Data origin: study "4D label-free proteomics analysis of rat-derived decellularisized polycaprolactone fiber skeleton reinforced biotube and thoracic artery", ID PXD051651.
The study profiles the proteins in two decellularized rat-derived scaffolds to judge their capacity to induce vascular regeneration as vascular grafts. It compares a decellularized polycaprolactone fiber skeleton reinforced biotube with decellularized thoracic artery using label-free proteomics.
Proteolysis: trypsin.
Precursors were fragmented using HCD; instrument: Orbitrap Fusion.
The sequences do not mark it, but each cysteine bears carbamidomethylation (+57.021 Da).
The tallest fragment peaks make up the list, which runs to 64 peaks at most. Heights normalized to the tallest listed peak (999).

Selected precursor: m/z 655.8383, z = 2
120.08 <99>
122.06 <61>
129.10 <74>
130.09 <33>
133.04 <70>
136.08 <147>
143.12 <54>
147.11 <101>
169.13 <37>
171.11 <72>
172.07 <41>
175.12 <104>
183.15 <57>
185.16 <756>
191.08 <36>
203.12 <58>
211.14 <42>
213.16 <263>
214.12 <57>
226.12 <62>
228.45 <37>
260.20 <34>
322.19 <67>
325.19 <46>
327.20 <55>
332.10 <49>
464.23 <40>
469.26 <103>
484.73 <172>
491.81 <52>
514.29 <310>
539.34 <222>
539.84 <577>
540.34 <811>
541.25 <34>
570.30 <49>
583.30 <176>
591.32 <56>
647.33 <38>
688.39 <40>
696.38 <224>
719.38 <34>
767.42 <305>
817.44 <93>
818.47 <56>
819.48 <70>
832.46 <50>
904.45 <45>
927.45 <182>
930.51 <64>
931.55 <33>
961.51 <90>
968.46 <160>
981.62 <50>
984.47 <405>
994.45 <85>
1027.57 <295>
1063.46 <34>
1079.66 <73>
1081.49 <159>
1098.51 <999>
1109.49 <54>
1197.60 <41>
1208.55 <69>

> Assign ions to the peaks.
175.12 y1 +R, 322.19 y2 +F, 469.26 y3 +F, 583.30 y4 +N, 696.38 y5 +L, 767.42 y6 +A, 927.45 y7 +C, 464.23 y7(2+), 984.47 y8 +G, 1098.51 y9 +N, 213.16 b2 +LV, 327.20 b3 +N, 1081.49 y9-NH3, 541.25 y9-NH3(2+), 185.16 a2, 172.07 int. NG, 214.12 int. VN, 332.10 int. NGC, 120.08 imm F, 133.04 imm C(cam)

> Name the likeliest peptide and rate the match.
LVNGCALNFFR
Confidence: secure
Lower-ranked matches: none in contention